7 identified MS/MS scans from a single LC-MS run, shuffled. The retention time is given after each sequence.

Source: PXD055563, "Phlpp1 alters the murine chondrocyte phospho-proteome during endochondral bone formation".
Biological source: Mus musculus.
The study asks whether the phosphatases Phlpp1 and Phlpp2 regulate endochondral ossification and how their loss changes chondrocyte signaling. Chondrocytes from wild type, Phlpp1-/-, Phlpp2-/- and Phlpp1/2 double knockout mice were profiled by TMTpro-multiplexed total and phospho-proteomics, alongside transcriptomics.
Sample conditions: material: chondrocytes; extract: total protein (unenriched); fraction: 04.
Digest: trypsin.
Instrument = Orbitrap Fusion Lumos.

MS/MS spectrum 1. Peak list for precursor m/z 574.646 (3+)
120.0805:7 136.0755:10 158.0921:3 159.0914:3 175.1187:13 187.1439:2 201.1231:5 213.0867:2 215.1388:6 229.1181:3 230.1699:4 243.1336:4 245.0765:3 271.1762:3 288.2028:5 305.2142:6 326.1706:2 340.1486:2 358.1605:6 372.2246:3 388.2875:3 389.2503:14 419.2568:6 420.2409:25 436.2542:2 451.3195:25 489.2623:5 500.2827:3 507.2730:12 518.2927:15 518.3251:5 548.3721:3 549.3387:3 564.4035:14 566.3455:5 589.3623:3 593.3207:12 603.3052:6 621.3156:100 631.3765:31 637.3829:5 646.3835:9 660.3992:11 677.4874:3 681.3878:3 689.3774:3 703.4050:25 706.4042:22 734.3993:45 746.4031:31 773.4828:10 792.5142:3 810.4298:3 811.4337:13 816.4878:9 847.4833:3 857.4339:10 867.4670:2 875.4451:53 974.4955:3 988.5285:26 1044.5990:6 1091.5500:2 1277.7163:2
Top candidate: [TMTpro]-N[Deamidated]SNILEDLETLR
Match probability: 95%
Assignments:
120.0805 7 n/a
136.0755 10 n/a
158.0921 3 y1-NH3
159.0914 3 n/a
175.1187 13 y1
187.1439 2 int. TL-CO
201.1231 5 int. DL-CO
213.0867 2 n/a
215.1388 6 int. TL
229.1181 3 int. DL
230.1699 4 n/a
243.1336 4 int. LE
245.0765 3 int. ED
271.1762 3 y2-NH3
288.2028 5 y2
305.2142 6 whole tag
326.1706 2 n/a
340.1486 2 int. LED-H2O
358.1605 6 int. LED
372.2246 3 y3-NH3
388.2875 3 n/a
389.2503 14 y3
419.2568 6 n/a
420.2409 25 b1
436.2542 2 n/a
451.3195 25 n/a
489.2623 5 b2-H2O
500.2827 3 y4-H2O
507.2730 12 b2
518.2927 15 y4
518.3251 5 n/a
548.3721 3 n/a
549.3387 3 n/a
564.4035 14 n/a
566.3455 5 n/a
589.3623 3 n/a
593.3207 12 a3
603.3052 6 b3-H2O
621.3156 100 b3
631.3765 31 y5
637.3829 5 n/a
646.3835 9 n/a
660.3992 11 n/a
677.4874 3 n/a
681.3878 3 n/a
689.3774 3 n/a
703.4050 25 n/a
706.4042 22 a4
734.3993 45 b4
746.4031 31 y6
773.4828 10 n/a
792.5142 3 n/a
810.4298 3 n/a
811.4337 13 n/a
816.4878 9 n/a
847.4833 3 b5
857.4339 10 y7-H2O
867.4670 2 n/a
875.4451 53 y7
974.4955 3 n/a
988.5285 26 y8
1044.5990 6 n/a
1091.5500 2 b7
1277.7163 2 n/a
Eluted at 114.7 min

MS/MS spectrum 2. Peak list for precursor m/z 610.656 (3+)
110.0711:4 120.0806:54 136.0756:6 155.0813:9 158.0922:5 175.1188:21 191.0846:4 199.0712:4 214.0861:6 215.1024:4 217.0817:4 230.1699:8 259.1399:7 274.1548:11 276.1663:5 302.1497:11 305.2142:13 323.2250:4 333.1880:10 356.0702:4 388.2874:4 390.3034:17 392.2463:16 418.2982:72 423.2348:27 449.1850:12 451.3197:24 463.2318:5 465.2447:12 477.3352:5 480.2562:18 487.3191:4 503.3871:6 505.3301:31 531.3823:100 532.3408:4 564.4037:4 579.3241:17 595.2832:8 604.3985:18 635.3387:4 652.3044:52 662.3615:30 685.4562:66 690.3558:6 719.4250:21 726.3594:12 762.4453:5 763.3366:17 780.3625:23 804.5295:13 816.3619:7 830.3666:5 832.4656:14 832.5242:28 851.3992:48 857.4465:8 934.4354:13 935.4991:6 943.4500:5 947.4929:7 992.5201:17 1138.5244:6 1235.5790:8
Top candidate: [TMTpro]-SIVDTNGIM[Oxidation]VFGTR
Match probability: 90%
Assignments:
110.0711 4 n/a
120.0806 54 imm F
136.0756 6 n/a
155.0813 9 n/a
158.0922 5 y1-NH3
175.1188 21 y1
191.0846 4 n/a
199.0712 4 n/a
214.0861 6 n/a
215.1024 4 n/a
217.0817 4 n/a
230.1699 8 n/a
259.1399 7 y2-NH3
274.1548 11 n/a
276.1663 5 y2
302.1497 11 n/a
305.2142 13 whole tag
323.2250 4 n/a
333.1880 10 y3
356.0702 4 n/a
388.2874 4 n/a
390.3034 17 n/a
392.2463 16 b1
418.2982 72 n/a
423.2348 27 n/a
449.1850 12 n/a
451.3197 24 n/a
463.2318 5 y4-NH3
465.2447 12 n/a
477.3352 5 a2
480.2562 18 y4
487.3191 4 b2-H2O
503.3871 6 n/a
505.3301 31 b2
531.3823 100 n/a
532.3408 4 n/a
564.4037 4 n/a
579.3241 17 y5
595.2832 8 n/a
604.3985 18 b3
635.3387 4 n/a
652.3044 52 n/a
662.3615 30 y6-CH4SO
685.4562 66 n/a
690.3558 6 n/a
719.4250 21 b4
726.3594 12 y6
762.4453 5 n/a
763.3366 17 n/a
780.3625 23 n/a
804.5295 13 n/a
816.3619 7 n/a
830.3666 5 n/a
832.4656 14 y8-CH4SO
832.5242 28 n/a
851.3992 48 n/a
857.4465 8 n/a
934.4354 13 n/a
935.4991 6 n/a
943.4500 5 n/a
947.4929 7 n/a
992.5201 17 n/a
1138.5244 6 n/a
1235.5790 8 n/a
Eluted at 94.5 min

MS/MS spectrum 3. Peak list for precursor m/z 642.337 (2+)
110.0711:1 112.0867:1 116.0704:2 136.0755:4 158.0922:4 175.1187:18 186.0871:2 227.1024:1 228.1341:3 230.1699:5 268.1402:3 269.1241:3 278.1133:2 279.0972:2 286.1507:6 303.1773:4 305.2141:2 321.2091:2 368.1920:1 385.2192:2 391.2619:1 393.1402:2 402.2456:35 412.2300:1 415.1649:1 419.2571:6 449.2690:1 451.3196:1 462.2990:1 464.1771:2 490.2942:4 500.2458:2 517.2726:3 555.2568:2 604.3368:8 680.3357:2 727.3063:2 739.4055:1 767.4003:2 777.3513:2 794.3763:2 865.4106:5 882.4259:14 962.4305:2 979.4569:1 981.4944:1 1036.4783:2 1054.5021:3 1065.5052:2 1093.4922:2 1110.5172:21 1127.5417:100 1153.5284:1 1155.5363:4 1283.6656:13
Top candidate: [TMTpro]-NANYDVQR
Match probability: 99%
Assignments:
110.0711 1 n/a
112.0867 1 imm R-NH3
116.0704 2 n/a
136.0755 4 imm Y
158.0922 4 y1-NH3
175.1187 18 y1
186.0871 2 n/a
227.1024 1 n/a
228.1341 3 n/a
230.1699 5 n/a
268.1402 3 n/a
269.1241 3 n/a
278.1133 2 n/a
279.0972 2 n/a
286.1507 6 y2-NH3
303.1773 4 y2
305.2141 2 whole tag
321.2091 2 n/a
368.1920 1 n/a
385.2192 2 y3-NH3
391.2619 1 a1
393.1402 2 int. NYD
402.2456 35 y3
412.2300 1 n/a
415.1649 1 n/a
419.2571 6 b1
449.2690 1 n/a
451.3196 1 n/a
462.2990 1 a2
464.1771 2 int. ANYD
490.2942 4 b2
500.2458 2 y4-NH3
517.2726 3 y4
555.2568 2 n/a
604.3368 8 b3
680.3357 2 y5
727.3063 2 n/a
739.4055 1 a4
767.4003 2 b4
777.3513 2 y6-NH3
794.3763 2 y6
865.4106 5 y7
882.4259 14 b5
962.4305 2 n/a
979.4569 1 n/a
981.4944 1 b6
1036.4783 2 n/a
1054.5021 3 n/a
1065.5052 2 n/a
1093.4922 2 n/a
1110.5172 21 n/a
1127.5417 100 n/a
1153.5284 1 n/a
1155.5363 4 n/a
1283.6656 13 parent
Eluted at 34.3 min

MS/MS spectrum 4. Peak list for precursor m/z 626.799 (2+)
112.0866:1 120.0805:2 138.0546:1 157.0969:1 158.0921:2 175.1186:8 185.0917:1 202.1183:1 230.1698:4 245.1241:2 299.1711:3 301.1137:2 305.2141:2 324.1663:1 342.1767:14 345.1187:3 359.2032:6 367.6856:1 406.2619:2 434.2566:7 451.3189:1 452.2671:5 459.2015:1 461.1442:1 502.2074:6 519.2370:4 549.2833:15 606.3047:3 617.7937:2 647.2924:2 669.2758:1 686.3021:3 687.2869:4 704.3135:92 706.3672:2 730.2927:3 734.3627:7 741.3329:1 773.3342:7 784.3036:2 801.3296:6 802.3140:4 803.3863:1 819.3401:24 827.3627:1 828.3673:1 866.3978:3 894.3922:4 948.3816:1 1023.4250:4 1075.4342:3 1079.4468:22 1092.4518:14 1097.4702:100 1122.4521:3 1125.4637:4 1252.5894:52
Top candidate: [TMTpro]-EN[Deamidated]GQC[Carbamidomethyl]PSR
Match probability: 99%
Assignments:
112.0866 1 imm R-NH3
120.0805 2 n/a
138.0546 1 n/a
157.0969 1 int. PS-CO
158.0921 2 y1-NH3
175.1186 8 y1
185.0917 1 int. PS
202.1183 1 n/a
230.1698 4 n/a
245.1241 2 y2-NH3
299.1711 3 n/a
301.1137 2 int. N[Deamidated]GQ
305.2141 2 whole tag
324.1663 1 n/a
342.1767 14 y3-NH3
345.1187 3 n/a
359.2032 6 y3
367.6856 1 n/a
406.2619 2 a1
434.2566 7 b1
451.3189 1 n/a
452.2671 5 n/a
459.2015 1 n/a
461.1442 1 int. N[Deamidated]GQC[Carbamidomethyl]
502.2074 6 y4-NH3
519.2370 4 y4
549.2833 15 b2
606.3047 3 b3
617.7937 2 parent-H2O++
647.2924 2 y5
669.2758 1 n/a
686.3021 3 y6-H2O
687.2869 4 y6-NH3
704.3135 92 y6
706.3672 2 a4
730.2927 3 n/a
734.3627 7 b4
741.3329 1 n/a
773.3342 7 n/a
784.3036 2 n/a
801.3296 6 y7-H2O
802.3140 4 y7-NH3
803.3863 1 n/a
819.3401 24 y7
827.3627 1 n/a
828.3673 1 n/a
866.3978 3 a5
894.3922 4 b5
948.3816 1 n/a
1023.4250 4 n/a
1075.4342 3 n/a
1079.4468 22 n/a
1092.4518 14 n/a
1097.4702 100 n/a
1122.4521 3 n/a
1125.4637 4 n/a
1252.5894 52 parent
Eluted at 19.1 min

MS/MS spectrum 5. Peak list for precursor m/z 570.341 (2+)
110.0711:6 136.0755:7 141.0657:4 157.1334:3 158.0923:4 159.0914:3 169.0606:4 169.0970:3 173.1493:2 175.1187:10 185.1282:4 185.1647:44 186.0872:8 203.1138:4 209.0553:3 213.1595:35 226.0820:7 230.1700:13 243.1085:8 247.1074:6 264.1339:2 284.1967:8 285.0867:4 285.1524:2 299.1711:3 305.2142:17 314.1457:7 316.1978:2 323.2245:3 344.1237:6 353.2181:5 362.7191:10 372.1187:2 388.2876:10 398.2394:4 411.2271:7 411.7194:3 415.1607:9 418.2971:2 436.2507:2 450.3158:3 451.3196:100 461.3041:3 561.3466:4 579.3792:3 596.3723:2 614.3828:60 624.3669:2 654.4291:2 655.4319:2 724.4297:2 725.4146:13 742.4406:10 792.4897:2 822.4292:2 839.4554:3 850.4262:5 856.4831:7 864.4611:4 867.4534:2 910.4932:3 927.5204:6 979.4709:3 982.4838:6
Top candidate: VLANQYK[TMTpro]
Match probability: 98%
Assignments:
110.0711 6 n/a
136.0755 7 imm Y
141.0657 4 n/a
157.1334 3 int. LA-CO
158.0923 4 int. AN-CO
159.0914 3 n/a
169.0606 4 n/a
169.0970 3 n/a
173.1493 2 n/a
175.1187 10 n/a
185.1282 4 int. LA
185.1647 44 a2
186.0872 8 int. AN
203.1138 4 n/a
209.0553 3 n/a
213.1595 35 b2
226.0820 7 n/a
230.1700 13 n/a
243.1085 8 int. NQ
247.1074 6 n/a
264.1339 2 n/a
284.1967 8 b3
285.0867 4 n/a
285.1524 2 n/a
299.1711 3 int. LAN
305.2142 17 whole tag
314.1457 7 int. ANQ
316.1978 2 n/a
323.2245 3 n/a
344.1237 6 n/a
353.2181 5 n/a
362.7191 10 n/a
372.1187 2 n/a
388.2876 10 n/a
398.2394 4 b4
411.2271 7 n/a
411.7194 3 n/a
415.1607 9 n/a
418.2971 2 n/a
436.2507 2 n/a
450.3158 3 n/a
451.3196 100 y1
461.3041 3 n/a
561.3466 4 n/a
579.3792 3 n/a
596.3723 2 y2-H2O
614.3828 60 y2
624.3669 2 n/a
654.4291 2 n/a
655.4319 2 n/a
724.4297 2 y3-H2O
725.4146 13 y3-NH3
742.4406 10 y3
792.4897 2 n/a
822.4292 2 n/a
839.4554 3 y4-NH3
850.4262 5 n/a
856.4831 7 y4
864.4611 4 n/a
867.4534 2 n/a
910.4932 3 y5-NH3
927.5204 6 y5
979.4709 3 n/a
982.4838 6 n/a
Eluted at 41.9 min

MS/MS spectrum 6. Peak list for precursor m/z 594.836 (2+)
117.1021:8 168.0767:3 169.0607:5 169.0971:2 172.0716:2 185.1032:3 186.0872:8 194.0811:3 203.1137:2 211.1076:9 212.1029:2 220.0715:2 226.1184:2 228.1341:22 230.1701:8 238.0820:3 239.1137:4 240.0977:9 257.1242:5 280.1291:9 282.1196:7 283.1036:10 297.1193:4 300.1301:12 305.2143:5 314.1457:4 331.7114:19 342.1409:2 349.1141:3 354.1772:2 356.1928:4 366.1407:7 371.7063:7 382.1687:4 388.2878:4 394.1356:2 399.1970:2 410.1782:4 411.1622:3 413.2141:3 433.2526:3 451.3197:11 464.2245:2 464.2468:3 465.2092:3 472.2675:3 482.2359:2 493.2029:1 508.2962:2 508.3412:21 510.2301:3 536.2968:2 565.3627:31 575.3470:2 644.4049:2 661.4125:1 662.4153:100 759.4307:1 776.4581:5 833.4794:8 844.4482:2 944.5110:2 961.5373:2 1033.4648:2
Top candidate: VQQGNPGGK[TMTpro]
Match probability: 99%
Assignments:
117.1021 8 n/a
168.0767 3 n/a
169.0607 5 n/a
169.0971 2 n/a
172.0716 2 int. GN
185.1032 3 n/a
186.0872 8 int. QG
194.0811 3 n/a
203.1137 2 n/a
211.1076 9 b2-NH3
212.1029 2 int. NP
220.0715 2 n/a
226.1184 2 n/a
228.1341 22 b2
230.1701 8 n/a
238.0820 3 n/a
239.1137 4 n/a
240.0977 9 n/a
257.1242 5 int. QQ
280.1291 9 n/a
282.1196 7 n/a
283.1036 10 n/a
297.1193 4 n/a
300.1301 12 int. QGN
305.2143 5 whole tag
314.1457 4 int. QQG
331.7114 19 y4++
342.1409 2 n/a
349.1141 3 n/a
354.1772 2 n/a
356.1928 4 b3
366.1407 7 n/a
371.7063 7 n/a
382.1687 4 n/a
388.2878 4 n/a
394.1356 2 n/a
399.1970 2 n/a
410.1782 4 n/a
411.1622 3 n/a
413.2141 3 b4
433.2526 3 n/a
451.3197 11 y1
464.2245 2 n/a
464.2468 3 n/a
465.2092 3 n/a
472.2675 3 n/a
482.2359 2 n/a
493.2029 1 n/a
508.2962 2 n/a
508.3412 21 y2
510.2301 3 b5-NH3
536.2968 2 n/a
565.3627 31 y3
575.3470 2 n/a
644.4049 2 y4-H2O
661.4125 1 n/a
662.4153 100 y4
759.4307 1 y5-NH3
776.4581 5 y5
833.4794 8 y6
844.4482 2 n/a
944.5110 2 y7-NH3
961.5373 2 y7
1033.4648 2 n/a
Eluted at 21.5 min

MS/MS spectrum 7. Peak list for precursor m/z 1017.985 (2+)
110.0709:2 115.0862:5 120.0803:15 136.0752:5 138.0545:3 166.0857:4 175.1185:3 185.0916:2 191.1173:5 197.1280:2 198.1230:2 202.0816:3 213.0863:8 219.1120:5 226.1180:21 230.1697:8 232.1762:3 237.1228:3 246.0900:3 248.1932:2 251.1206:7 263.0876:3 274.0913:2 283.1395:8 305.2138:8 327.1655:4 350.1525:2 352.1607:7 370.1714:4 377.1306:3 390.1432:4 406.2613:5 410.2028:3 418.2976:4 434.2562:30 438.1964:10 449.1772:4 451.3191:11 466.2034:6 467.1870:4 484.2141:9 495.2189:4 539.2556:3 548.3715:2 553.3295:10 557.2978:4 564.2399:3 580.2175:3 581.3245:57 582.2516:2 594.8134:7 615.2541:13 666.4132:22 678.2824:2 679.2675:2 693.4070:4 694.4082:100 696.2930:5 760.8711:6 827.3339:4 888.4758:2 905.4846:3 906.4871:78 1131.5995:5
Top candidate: [TMTpro]-EFIPDPQGSNMMFAF
Match probability: 99%
Assignments:
110.0709 2 n/a
115.0862 5 n/a
120.0803 15 imm F
136.0752 5 n/a
138.0545 3 n/a
166.0857 4 y1
175.1185 3 n/a
185.0916 2 int. PD-CO
191.1173 5 n/a
197.1280 2 n/a
198.1230 2 int. PQ-CO
202.0816 3 int. SN
213.0863 8 int. PD
219.1120 5 y2-H2O
226.1180 21 int. PQ
230.1697 8 n/a
232.1762 3 n/a
237.1228 3 y2
246.0900 3 int. NM
248.1932 2 n/a
251.1206 7 n/a
263.0876 3 int. MM
274.0913 2 n/a
283.1395 8 int. PQG
305.2138 8 whole tag
327.1655 4 n/a
350.1525 2 int. MFA
352.1607 7 n/a
370.1714 4 int. PQGS
377.1306 3 int. NMM
390.1432 4 int. GSNM
406.2613 5 a1
410.2028 3 n/a
418.2976 4 n/a
434.2562 30 b1
438.1964 10 int. PDPQ
449.1772 4 n/a
451.3191 11 n/a
466.2034 6 n/a
467.1870 4 n/a
484.2141 9 int. PQGSN
495.2189 4 int. PDPQG
539.2556 3 n/a
548.3715 2 n/a
553.3295 10 a2
557.2978 4 n/a
564.2399 3 n/a
580.2175 3 n/a
581.3245 57 b2
582.2516 2 int. PDPQGS
594.8134 7 n/a
615.2541 13 int. PQGSNM
666.4132 22 a3
678.2824 2 n/a
679.2675 2 n/a
693.4070 4 n/a
694.4082 100 b3
696.2930 5 n/a
760.8711 6 n/a
827.3339 4 n/a
888.4758 2 b5-H2O
905.4846 3 n/a
906.4871 78 b5
1131.5995 5 b7
Eluted at 126.4 min